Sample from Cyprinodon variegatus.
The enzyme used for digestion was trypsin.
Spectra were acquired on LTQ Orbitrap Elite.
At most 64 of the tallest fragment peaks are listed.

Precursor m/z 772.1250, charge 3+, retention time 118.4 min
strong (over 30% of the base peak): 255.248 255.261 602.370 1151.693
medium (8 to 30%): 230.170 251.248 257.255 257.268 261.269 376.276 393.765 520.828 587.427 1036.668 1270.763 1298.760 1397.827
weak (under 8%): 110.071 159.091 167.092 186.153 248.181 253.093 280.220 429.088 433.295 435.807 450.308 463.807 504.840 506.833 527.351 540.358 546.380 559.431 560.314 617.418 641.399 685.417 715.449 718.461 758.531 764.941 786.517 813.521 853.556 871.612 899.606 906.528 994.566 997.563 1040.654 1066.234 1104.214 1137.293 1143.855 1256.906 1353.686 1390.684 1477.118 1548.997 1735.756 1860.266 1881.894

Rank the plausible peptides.
1. [TMT6plex]-K[TMT6plex]AQLHDFVMALPEK[TMT6plex] (confident)

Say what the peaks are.
H immonium at 110.071; intact tag at 230.170; internal HD at 253.093; y1 at 376.276; b3++ at 393.765; b4++ at 450.308; a1 at 559.431; b1 at 587.427; y3 at 602.370; y4 at 715.449; a3 at 758.531; b9++ at 764.941; b3 at 786.517; a4 at 871.612; b4 at 899.606; b5 at 1036.668; b6 at 1151.693; a7 at 1270.763; b7 at 1298.760; b8 at 1397.827

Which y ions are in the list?
y1, y3 and y4.